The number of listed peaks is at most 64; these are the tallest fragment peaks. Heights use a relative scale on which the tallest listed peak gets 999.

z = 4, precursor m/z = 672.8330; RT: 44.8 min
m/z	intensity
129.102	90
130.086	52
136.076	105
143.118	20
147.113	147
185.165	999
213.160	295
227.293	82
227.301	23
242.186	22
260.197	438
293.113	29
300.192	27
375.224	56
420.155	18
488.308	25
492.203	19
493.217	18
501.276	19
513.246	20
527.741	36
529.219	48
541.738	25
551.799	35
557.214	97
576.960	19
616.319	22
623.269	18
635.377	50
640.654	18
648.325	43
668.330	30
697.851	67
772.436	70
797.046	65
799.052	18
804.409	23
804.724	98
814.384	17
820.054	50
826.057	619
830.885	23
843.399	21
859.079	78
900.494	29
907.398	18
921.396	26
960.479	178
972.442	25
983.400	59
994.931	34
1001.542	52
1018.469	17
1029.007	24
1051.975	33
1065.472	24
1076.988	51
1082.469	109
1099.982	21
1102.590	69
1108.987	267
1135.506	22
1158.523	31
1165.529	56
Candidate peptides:
1. LVSGM[+15.9949]QHPGSAGGVYETTQHFIDIK - 99%
Modifications: oxidation on M5
Theoretical neutral mass: 2687.3014 Da
Backbone bonds with an ion: 17 of 24
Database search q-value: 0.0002
Neutral mass: 2687.303 Da
Annotated peaks:
m/z 147.113: y1
m/z 260.197: y2
m/z 375.224: y3
m/z 488.308: y4
m/z 635.377: y5
m/z 772.436: y6
m/z 900.494: y7
m/z 1001.542: y8
m/z 501.276: y8(2+)
m/z 1102.590: y9
m/z 551.799: y9(2+)
m/z 616.319: y10(2+)
m/z 697.851: y11(2+)
m/z 804.409: y14(2+)
m/z 960.479: y18(2+)
m/z 640.654: y18(3+)
m/z 1029.007: y19(2+)
m/z 797.046: y22(3+)
m/z 826.057: y23(3+)
m/z 859.079: y24(3+)
m/z 213.160: b2
m/z 300.192: b3
m/z 129.102: y1-18
m/z 130.086: y1-17
m/z 242.186: y2-18
m/z 1018.469: b20-18(2+)
m/z 185.165: a2
m/z 668.330: precursor-18(4+)
m/z 293.113: YE internal
m/z 420.155: SGM[+15.9949]Q internal
m/z 513.246: HFID internal
m/z 136.076: imm. Y

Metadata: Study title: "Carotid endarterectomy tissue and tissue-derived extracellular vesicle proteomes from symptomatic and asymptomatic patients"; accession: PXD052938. The sample was sourced from Homo sapiens. Tissue was pulverised and extracted in RIPA buffer. EVs were isolated by collagenase digestion, size exclusion chromatography and density gradient ultracentrifugation. Digestion used the PreOmics iST kit (Lys-C/trypsin). Label-free LC-MS/MS was run on an Orbitrap Exploris 480. Digested with trypsin. Instrument: Orbitrap Exploris 480, HCD.